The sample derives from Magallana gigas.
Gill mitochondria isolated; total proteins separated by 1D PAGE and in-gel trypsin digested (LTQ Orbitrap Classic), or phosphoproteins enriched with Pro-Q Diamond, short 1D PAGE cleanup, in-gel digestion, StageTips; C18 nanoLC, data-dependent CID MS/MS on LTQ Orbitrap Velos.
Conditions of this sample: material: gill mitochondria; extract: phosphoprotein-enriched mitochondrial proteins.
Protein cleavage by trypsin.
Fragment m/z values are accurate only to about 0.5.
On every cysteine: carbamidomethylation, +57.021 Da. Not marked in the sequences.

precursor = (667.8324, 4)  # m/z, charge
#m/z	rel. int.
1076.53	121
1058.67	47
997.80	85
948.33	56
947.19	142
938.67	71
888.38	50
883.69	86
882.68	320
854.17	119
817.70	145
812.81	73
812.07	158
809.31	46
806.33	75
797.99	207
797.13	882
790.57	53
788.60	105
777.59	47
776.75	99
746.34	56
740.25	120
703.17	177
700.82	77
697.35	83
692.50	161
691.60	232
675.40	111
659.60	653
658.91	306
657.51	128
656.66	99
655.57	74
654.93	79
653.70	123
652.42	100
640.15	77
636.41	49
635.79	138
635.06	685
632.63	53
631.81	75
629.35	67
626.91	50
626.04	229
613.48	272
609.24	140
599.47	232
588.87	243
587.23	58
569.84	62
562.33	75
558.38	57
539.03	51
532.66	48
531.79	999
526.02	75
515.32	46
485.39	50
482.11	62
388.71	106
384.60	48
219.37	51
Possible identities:
1) FASQQLTEGNPNIADLSDTHRPTR (confidence 99%)
Calculated monoisotopic mass: 2667.3001 Da; Precursor mass error: +0.1 ppm; Intensity explained: 56%
Explained peaks: 485.39 y(8)++; 531.79 y(14)+++; 562.33 b(5); 588.87 y(16)+++; 599.47 y(10)++; 635.06 y(11)++; 657.51 b(6)-H2O; 659.60 y(18)-H2O+++; 675.40 b(6); 691.60 y(12)++; 703.17 y(19)+++; 797.13 y(14)++; 817.70 y(22)+++; 854.17 y(15)++; 882.68 y(16)++ or y(7); 888.38 b(8)-NH3; 947.19 y(17)++; 997.80 y(18)++; 1076.53 b(10)